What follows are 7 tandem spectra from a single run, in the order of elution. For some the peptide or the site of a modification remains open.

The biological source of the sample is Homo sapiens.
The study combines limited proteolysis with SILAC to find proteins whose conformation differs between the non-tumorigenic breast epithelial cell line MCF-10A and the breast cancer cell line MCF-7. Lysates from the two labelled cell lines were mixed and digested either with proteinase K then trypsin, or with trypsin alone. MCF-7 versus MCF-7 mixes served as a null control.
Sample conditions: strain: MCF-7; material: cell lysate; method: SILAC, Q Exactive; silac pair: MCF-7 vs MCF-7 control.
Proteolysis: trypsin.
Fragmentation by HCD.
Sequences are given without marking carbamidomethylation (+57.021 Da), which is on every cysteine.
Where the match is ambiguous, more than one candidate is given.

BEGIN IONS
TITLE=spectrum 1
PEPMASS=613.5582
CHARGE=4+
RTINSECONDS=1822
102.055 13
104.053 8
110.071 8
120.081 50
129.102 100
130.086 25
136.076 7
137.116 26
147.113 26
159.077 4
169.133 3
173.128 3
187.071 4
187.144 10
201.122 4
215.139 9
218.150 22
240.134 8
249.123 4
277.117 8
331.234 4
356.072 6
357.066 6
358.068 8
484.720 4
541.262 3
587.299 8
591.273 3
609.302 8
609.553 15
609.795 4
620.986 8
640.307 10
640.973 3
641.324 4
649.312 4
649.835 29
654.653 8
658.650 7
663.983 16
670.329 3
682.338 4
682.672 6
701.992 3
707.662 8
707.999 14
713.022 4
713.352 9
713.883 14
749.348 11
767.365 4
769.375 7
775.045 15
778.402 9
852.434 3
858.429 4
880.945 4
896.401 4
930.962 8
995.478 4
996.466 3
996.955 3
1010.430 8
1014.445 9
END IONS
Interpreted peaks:
- 147.113: y1 +K
- 218.150: y2 +A
- 331.234: y3 +L
- 649.835: y12^2
- 713.883: y13^2 +K
- 778.402: y14^2 +E
- 587.299: y16^3 +GF
- 930.962: y17^2 +T
- 620.986: y17^3
- 713.022: y19^3 +FE
- 775.045: y21^3 +GE
- 591.273: b5
- 749.348: b7 +TG
- 896.401: b8 +F
- 640.307: b17^3
- 995.478: b18^2 +A
- 663.983: b18^3
- 707.662: b19^3 +M
- 129.102: y1-H2O
- 130.086: y1-NH3
- 201.122: y2-NH3
- 641.324: y12-NH3^2
- 609.302: prec-NH3^4
- 159.077: TG internal
- 187.071: GE internal
- 249.123: EF-CO internal
- 277.117: EF internal
- 102.055: imm. E
- 104.053: imm. M
- 110.071: imm. H
- 120.081: imm. F
- 609.553: prec-NH3^4 13C
- 707.999: b19^3 13C
Peptide candidates:
- KGEFETGFEKGGQTREHAMLAK (high, 99%)

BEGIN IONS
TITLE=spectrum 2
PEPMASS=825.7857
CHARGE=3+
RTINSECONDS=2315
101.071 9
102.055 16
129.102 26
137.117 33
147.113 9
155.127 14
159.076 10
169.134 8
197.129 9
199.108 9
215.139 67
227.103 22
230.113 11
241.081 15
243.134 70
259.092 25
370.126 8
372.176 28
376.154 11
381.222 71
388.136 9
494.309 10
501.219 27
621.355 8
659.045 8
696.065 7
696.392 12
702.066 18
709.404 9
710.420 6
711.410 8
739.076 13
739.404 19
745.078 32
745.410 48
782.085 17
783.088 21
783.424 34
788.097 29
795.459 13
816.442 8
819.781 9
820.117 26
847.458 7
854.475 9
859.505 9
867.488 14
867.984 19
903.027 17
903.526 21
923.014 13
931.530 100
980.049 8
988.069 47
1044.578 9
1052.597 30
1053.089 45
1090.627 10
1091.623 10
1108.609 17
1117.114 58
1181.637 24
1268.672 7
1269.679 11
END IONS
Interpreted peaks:
- 147.113: y1 +K
- 795.459: y14^2
- 859.505: y15^2 +K
- 903.027: y16^2 +S
- 931.530: y17^2 +G
- 988.069: y18^2 +L
- 1052.597: y19^2 +E
- 702.066: y19^3
- 1117.114: y20^2 +E
- 745.078: y20^3
- 1181.637: y21^2 +E
- 788.097: y21^3
- 243.134: b2 +IE
- 372.176: b3 +E
- 501.219: b4 +E
- 129.102: y1-H2O
- 923.014: y17-NH3^2
- 1108.609: y20-NH3^2
- 215.139: a2
- 819.781: prec-H2O^3
- 820.117: prec-NH3^3
- 241.081: EE-H2O internal
- 259.092: EE internal
- 370.126: EEE-H2O internal
- 388.136: EEE internal
- 102.055: imm. E
- 745.410: y20^3 13C
- 903.526: y16^2 13C
Peptide candidates:
- IEEELGSKAKFAGRNFRNPLAK (fairly high, 90%)

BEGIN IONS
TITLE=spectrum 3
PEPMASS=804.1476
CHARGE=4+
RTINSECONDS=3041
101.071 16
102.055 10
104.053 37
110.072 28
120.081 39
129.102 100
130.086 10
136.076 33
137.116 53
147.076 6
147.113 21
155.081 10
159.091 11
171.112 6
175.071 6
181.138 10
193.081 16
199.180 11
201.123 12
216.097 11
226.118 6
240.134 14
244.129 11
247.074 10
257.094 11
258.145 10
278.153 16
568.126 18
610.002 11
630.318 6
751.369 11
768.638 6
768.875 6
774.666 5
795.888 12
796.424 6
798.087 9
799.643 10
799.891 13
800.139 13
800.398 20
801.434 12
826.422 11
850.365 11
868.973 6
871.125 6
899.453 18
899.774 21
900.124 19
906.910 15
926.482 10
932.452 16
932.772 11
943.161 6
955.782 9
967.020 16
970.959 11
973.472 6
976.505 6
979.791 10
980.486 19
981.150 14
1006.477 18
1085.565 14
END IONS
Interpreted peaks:
- 147.113: y1 +K
- 278.153: y2 +M
- 850.365: y15^2
- 906.910: y16^2 +L
- 970.959: y17^2 +K
- 1006.477: y18^2 +A
- 899.453: y24^3
- 980.486: y26^3 +DK
- 826.422: b21^3
- 955.782: b25^3
- 129.102: y1-H2O
- 130.086: y1-NH3
- 257.094: b2-H2O
- 799.643: prec-H2O^4
- 799.891: prec-NH3^4
- 101.071: imm. Q
- 102.055: imm. E
- 104.053: imm. M
- 136.076: imm. Y
- 800.139: prec-NH3^4 13C
Peptide candidates:
- (+42.01)-TMDKSELVQKAKLAEQAERYDDMAAAMK (fairly high, 90%)

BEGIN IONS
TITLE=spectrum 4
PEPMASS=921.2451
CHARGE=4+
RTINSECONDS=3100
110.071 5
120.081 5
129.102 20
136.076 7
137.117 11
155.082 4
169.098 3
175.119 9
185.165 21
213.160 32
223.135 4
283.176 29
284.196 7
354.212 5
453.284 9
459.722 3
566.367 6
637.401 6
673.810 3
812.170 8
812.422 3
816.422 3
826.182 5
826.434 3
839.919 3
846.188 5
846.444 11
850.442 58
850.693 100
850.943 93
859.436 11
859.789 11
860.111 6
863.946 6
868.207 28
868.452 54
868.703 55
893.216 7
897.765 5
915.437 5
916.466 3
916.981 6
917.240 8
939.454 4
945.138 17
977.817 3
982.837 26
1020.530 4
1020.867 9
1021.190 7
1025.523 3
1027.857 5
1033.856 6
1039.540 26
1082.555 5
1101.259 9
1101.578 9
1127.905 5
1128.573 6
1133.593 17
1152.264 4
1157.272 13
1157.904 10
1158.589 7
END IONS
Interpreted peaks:
- 175.119: y1 +R
- 223.135: y3^2 +NR
- 459.722: y7^2
- 1101.578: y19^2
- 816.422: y22^3 +STG
- 859.436: y23^3 +E
- 945.138: y26^3 +AAD
- 982.837: y27^3 +L
- 1020.530: y28^3 +I
- 1039.540: y29^3 +G
- 1133.593: y32^3 +PGK
- 850.442: y32^4
- 1157.272: y33^3 +A
- 868.207: y33^4
- 213.160: b2 +IV
- 284.196: b3 +A
- 566.367: b6 +PGK
- 185.165: a2
- 916.981: prec-NH3^4
- 283.176: PGK internal
- 354.212: APGK internal
- 453.284: PGKGI internal
- 850.693: y32^4 13C
- 850.943: y32^4 13C2
- 868.452: y33^4 13C
- 868.703: y33^4 13C2
- 917.240: prec-NH3^4 13C
- 1020.867: y28^3 13C
Peptide candidates:
- IVAPGKGILAADESTGSIAKRLQSIGTENTEENRR (fairly high, 90%)

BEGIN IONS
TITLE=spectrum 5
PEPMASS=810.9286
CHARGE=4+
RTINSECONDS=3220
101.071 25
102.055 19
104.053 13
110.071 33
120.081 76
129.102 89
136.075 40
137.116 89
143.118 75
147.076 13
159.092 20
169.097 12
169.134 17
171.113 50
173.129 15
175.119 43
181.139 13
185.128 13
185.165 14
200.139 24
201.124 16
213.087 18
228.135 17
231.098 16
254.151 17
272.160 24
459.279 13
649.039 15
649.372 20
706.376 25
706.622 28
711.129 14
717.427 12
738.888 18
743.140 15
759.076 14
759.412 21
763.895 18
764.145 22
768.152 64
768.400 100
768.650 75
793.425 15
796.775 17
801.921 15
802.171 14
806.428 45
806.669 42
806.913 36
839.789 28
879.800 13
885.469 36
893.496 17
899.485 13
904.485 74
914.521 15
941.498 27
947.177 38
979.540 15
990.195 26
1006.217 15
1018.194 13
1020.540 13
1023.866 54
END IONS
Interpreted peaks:
- 175.119: y1 +R
- 459.279: y4 +GAR
- 649.039: y17^3
- 759.076: y20^3 +SNE
- 796.775: y21^3 +L
- 839.789: y22^3 +E
- 885.469: y23^3 +H
- 904.485: y24^3 +G
- 947.177: y25^3 +Q
- 1023.866: y27^3 +TE
- 768.152: y27^4
- 171.113: b2 +AV
- 272.160: b3 +T
- 254.151: b3-H2O
- 143.118: a2
- 806.428: prec-NH3^4
- 228.135: VGA internal
- 101.071: imm. Q
- 102.055: imm. E
- 110.071: imm. H
- 136.075: imm. Y
- 649.372: y17^3 13C
- 759.412: y20^3 13C
- 768.400: y27^4 13C
- 768.650: y27^4 13C2
Peptide candidates:
- AVTEQGHELSNEERNLLSVAYKNVVGARR with an M+1 precursor (medium, 80%)
- other (very low, 20%)

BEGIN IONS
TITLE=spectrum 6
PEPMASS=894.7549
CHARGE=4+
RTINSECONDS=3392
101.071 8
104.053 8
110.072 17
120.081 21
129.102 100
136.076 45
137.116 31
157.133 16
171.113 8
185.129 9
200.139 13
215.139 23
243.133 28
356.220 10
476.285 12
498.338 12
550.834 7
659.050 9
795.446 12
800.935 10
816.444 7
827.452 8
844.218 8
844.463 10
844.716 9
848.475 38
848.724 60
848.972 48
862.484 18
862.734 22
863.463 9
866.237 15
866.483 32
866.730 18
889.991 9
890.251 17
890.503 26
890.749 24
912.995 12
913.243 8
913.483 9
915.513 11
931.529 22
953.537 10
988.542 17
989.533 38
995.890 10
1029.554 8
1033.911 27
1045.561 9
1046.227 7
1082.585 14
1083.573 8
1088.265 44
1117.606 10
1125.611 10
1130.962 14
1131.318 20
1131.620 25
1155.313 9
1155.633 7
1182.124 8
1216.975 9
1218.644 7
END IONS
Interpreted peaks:
- 795.446: y14^2
- 931.529: y17^2 +GSK
- 659.050: y18^3 +L
- 915.513: y24^3
- 995.890: y26^3 +QL
- 1033.911: y27^3 +N
- 1088.265: y28^3 +Y
- 816.444: y28^4
- 1130.962: y29^3 +K
- 866.237: y30^4 +A
- 185.129: b2 +LA
- 476.285: b4 +KY
- 550.834: b9^2
- 800.935: b13^2
- 129.102: y1-H2O
- 200.139: y2-H2O
- 1155.633: y10-NH3
- 848.475: b14-H2O^2
- 848.972: b14-NH3^2
- 157.133: a2
- 890.251: prec-NH3^4
- 101.071: imm. Q
- 120.081: imm. F
- 136.076: imm. Y
- 866.483: y30^4 13C
- 866.730: y30^4 13C2
- 890.503: prec-NH3^4 13C
- 890.749: prec-NH3^4 13C2
Peptide candidates:
- LAKYNQLLRIEEELGSKAKFAGRNFRNPLAK with an M+1 precursor (fairly high, 85%)
- other (very low, 15%)

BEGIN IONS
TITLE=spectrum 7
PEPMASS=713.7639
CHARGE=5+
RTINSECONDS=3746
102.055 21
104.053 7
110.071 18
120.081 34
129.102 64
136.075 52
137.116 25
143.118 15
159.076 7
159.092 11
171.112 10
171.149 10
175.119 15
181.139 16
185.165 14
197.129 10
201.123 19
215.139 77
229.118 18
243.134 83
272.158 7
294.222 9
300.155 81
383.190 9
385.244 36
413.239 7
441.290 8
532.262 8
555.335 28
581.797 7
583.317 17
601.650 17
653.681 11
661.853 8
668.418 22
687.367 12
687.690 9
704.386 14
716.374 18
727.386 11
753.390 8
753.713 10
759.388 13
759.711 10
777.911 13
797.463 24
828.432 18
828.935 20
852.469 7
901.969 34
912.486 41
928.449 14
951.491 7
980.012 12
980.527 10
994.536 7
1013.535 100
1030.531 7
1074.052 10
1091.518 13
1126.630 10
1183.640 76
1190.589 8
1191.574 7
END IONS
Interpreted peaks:
- 175.119: y1 +R
- 994.536: y10
- 727.386: y14^2
- 777.911: y15^2 +T
- 828.432: y16^2 +T
- 901.969: y17^2 +F
- 601.650: y17^3
- 951.491: y18^2 +V
- 980.012: y19^2 +G
- 653.681: y19^3
- 1030.531: y20^2 +T
- 687.367: y20^3
- 1074.052: y21^2 +S
- 716.374: y21^3
- 759.388: y22^3 +E
- 928.449: b9
- 1091.518: b10 +Y
- 1190.589: b11 +V
- 102.055: imm. E
- 104.053: imm. M
- 110.071: imm. H
- 120.081: imm. F
- 136.075: imm. Y
- 159.092: imm. W
- 828.935: y16^2 13C
Peptide candidates:
- IKWGDAGAEYVVESTGVFTTMEKAGAHLQGGAKR (fairly high, 90%)